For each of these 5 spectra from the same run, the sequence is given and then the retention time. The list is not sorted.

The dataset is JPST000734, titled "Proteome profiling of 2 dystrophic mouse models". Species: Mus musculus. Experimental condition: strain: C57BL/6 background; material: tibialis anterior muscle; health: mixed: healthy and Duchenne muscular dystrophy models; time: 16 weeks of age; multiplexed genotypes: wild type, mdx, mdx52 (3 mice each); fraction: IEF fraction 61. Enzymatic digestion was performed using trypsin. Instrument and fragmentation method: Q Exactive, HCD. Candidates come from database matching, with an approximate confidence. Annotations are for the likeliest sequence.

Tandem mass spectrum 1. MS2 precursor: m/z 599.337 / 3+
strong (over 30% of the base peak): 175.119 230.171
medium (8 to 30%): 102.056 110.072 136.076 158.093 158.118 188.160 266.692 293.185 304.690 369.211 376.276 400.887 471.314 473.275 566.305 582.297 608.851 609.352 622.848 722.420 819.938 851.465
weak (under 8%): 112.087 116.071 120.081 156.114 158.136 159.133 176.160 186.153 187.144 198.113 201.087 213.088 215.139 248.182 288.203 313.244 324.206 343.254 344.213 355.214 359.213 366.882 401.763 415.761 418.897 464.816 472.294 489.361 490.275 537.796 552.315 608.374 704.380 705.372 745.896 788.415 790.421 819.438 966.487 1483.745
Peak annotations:
175.119: y1
288.203: y2
552.315: y4
722.420: y6
851.465: y7
966.487: y8
344.213: b1
415.761: b3++
473.275: b4++
537.796: b5++
566.305: b6++
622.848: b7++
704.380: b8++
158.093: y1-NH3
745.896: b9-H2O++
102.056: Imm-E
112.087: Imm-R-NH3
136.076: Imm-Y
230.171: whole tag
Candidate peptides:
1. [TMT6plex]-NK[TMT6plex]EDEGLYTIR (near certain, 99%)
Retention time: 31.8 min

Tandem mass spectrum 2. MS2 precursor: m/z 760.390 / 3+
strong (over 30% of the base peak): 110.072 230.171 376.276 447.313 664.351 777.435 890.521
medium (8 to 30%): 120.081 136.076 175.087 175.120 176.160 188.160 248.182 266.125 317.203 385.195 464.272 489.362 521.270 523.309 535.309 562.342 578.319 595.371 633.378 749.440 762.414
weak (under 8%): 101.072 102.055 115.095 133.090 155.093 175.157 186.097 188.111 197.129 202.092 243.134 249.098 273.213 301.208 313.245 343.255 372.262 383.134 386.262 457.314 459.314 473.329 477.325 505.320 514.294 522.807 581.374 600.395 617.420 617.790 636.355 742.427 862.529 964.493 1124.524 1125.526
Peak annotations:
376.276: y1
447.313: y2
562.342: y3
633.378: y4
762.414: y5
964.493: y6
1124.524: y7
317.203: b1
464.272: b2
535.309: b3
664.351: b4
777.435: b5
890.521: b6
514.294: b7++
578.319: b8++
617.790: y8-H2O++
636.355: a4
749.440: a5
862.529: a6
243.134: EL internal
266.125: HQ internal
101.072: Imm-Q
102.055: Imm-E
110.072: Imm-H
120.081: Imm-F
230.171: whole tag
Candidate peptides:
1. [TMT6plex]-SFAELLHQC[Carbamidomethyl]W[Oxidation]EADAK[TMT6plex] (very likely, 90%)
Retention time: 52.2 min

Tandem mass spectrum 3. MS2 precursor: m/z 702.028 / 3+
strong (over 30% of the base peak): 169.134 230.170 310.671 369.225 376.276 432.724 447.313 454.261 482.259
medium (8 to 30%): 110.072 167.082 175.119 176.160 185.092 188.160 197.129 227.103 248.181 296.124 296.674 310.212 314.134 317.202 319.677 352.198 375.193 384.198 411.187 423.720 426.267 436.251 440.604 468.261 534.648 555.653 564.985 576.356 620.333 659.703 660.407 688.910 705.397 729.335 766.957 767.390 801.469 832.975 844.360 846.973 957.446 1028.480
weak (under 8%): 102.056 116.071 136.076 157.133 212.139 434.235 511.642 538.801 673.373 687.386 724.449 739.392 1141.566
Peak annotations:
175.119: y1
369.225: y3
729.335: y6
844.360: y7
957.446: y8
1028.480: y9
1141.566: y10
317.202: b1
454.261: b2
319.677: b4++
767.390: b5
384.198: b5++
432.724: b6++
482.259: b7++
538.801: b8++
352.198: y3-NH3
436.251: b2-H2O
620.333: b4-H2O
310.671: b4-H2O++
375.193: b5-H2O++
423.720: b6-H2O++
426.267: a2
739.392: a5
167.082: PS-H2O internal
169.134: PV-CO internal
185.092: PS internal
197.129: PV internal
227.103: EP internal
296.124: PSE-H2O internal
310.212: PVL internal
314.134: PSE internal
411.187: PSEP internal
102.056: Imm-E
110.072: Imm-H
230.170: whole tag
Candidate peptides:
1. [TMT6plex]-SHPSEPVLAIDAC[Carbamidomethyl]EPPR (near certain, 99%)
Retention time: 35.9 min

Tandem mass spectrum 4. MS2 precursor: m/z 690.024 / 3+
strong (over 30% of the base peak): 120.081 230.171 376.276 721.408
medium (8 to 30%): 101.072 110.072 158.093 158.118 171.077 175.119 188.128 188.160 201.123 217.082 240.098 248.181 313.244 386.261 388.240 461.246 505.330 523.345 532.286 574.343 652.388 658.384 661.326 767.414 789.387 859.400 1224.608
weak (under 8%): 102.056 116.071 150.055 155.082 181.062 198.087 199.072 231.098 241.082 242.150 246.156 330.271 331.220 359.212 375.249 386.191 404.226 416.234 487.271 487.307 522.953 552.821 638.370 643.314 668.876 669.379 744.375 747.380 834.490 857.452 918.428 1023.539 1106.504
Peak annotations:
175.119: y1
246.156: y2
404.226: y4
461.246: y5
532.286: y6
661.326: y7
789.387: y8
918.428: y9
1106.504: y11
505.330: b2
721.408: b4
834.490: b5
158.093: y1-NH3
643.314: y7-H2O
386.191: y8-H2O++
574.343: K[TMT6plex]TD internal
101.072: Imm-Q
102.056: Imm-E
120.081: Imm-F
230.171: whole tag
Candidate peptides:
1. FK[TMT6plex]TDLQSTEQEAGGTAR (near certain, 99%)
Retention time: 26.3 min

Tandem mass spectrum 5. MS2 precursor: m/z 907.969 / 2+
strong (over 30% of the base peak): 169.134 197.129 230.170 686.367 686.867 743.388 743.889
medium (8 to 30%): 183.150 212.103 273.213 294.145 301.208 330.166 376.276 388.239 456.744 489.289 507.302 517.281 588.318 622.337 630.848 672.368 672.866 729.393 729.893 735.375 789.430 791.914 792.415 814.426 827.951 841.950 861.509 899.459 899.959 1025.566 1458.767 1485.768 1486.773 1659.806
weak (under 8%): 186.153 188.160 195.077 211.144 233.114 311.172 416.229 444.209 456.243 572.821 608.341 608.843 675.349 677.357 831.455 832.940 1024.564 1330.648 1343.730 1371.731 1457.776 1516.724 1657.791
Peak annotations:
233.114: y2
330.166: y3
444.209: y4
301.208: b1
388.239: b2
517.281: b3
588.318: b4
675.349: b5
831.455: b6
622.337: b10++
1371.731: b11
686.367: b11++
1485.768: b12
743.388: b12++
791.914: b13++
814.426: b6-NH3
456.243: b7-NH3++
1024.564: b8-NH3
677.357: b11-H2O++
832.940: b14-NH3++
273.213: a1
489.289: a3
1343.730: a11
1457.776: a12
899.459: parent-NH3++
311.172: NPV internal
230.170: whole tag
686.867: b11++ 13C
743.889: b12++ 13C
792.415: b13++ 13C
899.959: parent-NH3++ 13C
1458.767: a12 13C
1486.773: b12 13C
Candidate peptides:
1. [TMT6plex]-ASEASRPIMAQNPVD (near certain, 99%)
Retention time: 34.1 min